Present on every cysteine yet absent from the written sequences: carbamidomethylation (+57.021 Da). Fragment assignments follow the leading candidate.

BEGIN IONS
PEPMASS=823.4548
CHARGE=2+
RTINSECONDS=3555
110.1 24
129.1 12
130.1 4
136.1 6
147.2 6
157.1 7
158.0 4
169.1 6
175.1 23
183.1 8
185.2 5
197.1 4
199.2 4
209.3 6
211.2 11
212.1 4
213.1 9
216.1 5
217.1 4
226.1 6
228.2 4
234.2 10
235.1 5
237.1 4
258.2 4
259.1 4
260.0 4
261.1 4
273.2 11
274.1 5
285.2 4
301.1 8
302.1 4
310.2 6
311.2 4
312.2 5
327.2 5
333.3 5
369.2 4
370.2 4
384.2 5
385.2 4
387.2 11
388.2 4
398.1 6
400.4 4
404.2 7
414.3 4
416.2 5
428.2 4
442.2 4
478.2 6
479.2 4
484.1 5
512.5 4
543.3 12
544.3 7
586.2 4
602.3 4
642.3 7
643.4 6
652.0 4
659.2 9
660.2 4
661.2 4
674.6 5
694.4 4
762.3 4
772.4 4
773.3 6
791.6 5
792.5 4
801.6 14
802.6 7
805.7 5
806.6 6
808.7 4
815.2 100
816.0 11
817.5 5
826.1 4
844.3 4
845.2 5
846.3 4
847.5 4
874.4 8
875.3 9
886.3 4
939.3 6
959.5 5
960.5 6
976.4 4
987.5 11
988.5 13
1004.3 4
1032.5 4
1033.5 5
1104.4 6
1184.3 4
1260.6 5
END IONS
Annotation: no assignments
Best hit: unidentified
Observed mass: 1644.895 Da

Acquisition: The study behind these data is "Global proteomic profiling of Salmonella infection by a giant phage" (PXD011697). The sample under study is from Salmonella phage SPN3US. Conditions of this sample: material: cells; medium: M9CA medium with glucose. Proteins were subjected to digestion with trypsin. Run on Orbitrap Fusion Lumos. The fragment scans are low resolution (about ±0.5 m/z).